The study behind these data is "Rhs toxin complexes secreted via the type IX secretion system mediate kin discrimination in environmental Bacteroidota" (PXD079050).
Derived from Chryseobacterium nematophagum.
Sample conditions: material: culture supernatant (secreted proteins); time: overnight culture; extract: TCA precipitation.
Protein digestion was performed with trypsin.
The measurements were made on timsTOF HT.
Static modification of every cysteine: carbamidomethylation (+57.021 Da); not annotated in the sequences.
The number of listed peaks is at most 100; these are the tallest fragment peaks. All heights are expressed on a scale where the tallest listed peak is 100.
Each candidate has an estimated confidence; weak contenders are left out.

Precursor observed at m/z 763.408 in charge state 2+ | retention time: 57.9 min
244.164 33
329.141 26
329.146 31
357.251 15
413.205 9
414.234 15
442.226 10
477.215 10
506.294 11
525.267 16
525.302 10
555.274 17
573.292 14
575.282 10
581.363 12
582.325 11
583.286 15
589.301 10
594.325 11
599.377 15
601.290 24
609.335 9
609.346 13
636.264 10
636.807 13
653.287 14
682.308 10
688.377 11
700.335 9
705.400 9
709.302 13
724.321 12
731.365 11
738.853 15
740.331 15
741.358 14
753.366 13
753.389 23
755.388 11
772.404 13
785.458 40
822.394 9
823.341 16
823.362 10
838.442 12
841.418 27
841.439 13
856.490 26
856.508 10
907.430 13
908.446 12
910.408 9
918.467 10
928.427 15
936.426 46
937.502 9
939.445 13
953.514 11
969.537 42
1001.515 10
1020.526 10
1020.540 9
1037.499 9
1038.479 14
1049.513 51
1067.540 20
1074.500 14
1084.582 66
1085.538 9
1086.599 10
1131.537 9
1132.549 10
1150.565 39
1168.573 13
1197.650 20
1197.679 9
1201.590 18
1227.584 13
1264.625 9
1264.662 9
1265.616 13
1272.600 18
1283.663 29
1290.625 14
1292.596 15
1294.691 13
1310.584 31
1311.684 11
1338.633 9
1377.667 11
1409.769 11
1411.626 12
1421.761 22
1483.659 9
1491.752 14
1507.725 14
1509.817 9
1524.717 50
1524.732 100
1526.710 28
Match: DVNLNNAWQ[Deamidated]LIPK [98%]
Mods: deamidation on Q9; Elemental formula: C69H108N18O21; Cleavages seen: 8 of 12; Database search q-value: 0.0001; From protein: DUF1735 domain-containing protein (D1632_04395, A0A3M7LEB5); Species: Chryseobacterium nematophagum; Residues the ladder does not order: D1-V2, Q9-L10, P12-K13
Interpreted peaks: y2 244.164, y3 357.251, y5 599.377, y6 785.458, y7 856.490, y9 1084.582, y10 1197.650, y11 1311.684, b3 329.146, b4 442.226, b7 741.358, y8-NH3 953.514, y9-NH3 1067.540, y11-NH3 1294.691, b6-NH3 653.287, b7-NH3 724.321, b8-NH3 910.408, b9-H2O 1038.479, b11-H2O 1264.625, b11-NH3 1265.616, a4 414.234